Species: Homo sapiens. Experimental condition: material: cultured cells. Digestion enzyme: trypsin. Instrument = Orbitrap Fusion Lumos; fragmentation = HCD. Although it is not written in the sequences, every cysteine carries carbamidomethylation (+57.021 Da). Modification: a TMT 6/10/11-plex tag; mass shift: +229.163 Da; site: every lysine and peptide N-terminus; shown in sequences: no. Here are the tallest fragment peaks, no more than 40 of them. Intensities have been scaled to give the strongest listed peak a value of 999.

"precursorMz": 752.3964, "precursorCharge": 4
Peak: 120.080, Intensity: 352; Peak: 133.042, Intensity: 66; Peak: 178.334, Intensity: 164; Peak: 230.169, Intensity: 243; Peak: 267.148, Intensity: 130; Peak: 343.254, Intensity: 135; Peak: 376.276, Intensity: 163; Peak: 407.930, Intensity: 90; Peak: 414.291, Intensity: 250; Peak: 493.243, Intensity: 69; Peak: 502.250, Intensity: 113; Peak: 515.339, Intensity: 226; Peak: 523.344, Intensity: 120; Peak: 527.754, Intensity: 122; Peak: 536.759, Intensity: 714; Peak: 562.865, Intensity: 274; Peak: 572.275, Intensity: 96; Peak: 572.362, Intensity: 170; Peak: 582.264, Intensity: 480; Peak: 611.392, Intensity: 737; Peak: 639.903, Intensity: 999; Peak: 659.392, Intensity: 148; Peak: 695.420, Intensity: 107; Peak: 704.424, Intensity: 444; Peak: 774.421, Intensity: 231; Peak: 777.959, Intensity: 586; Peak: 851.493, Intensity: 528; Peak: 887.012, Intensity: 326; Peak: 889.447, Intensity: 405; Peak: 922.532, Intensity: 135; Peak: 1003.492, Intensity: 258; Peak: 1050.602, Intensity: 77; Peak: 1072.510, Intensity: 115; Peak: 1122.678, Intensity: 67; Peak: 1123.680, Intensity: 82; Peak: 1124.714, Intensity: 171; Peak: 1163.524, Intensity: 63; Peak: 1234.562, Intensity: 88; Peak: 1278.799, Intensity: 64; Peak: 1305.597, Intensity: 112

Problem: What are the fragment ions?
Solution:
376.276: y1
523.344: y2
562.865: y5++
611.392: y6++
407.930: y6+++
1278.799: y7
639.903: y7++
704.424: y8++
777.959: y9++
851.493: y10++
887.012: y11++
922.532: y12++
343.254: b1
414.291: b2
515.339: b3
572.362: b4
659.392: b5
774.421: b6
889.447: b7
1003.492: b8
1163.524: b9
1234.562: b10
1305.597: b11
695.420: y8-H2O++
120.080: immonium F
133.042: immonium C(cam)
230.169: intact tag

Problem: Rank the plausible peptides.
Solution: LATGSDDNCAAFFEGPPFKFK
Assignment confidence: 99%

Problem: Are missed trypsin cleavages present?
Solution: 1, namely after K19.

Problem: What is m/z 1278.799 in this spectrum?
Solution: Peak at m/z 1278.799, assigned y7: the last 7 residues (GPPFKFK), charge 1+.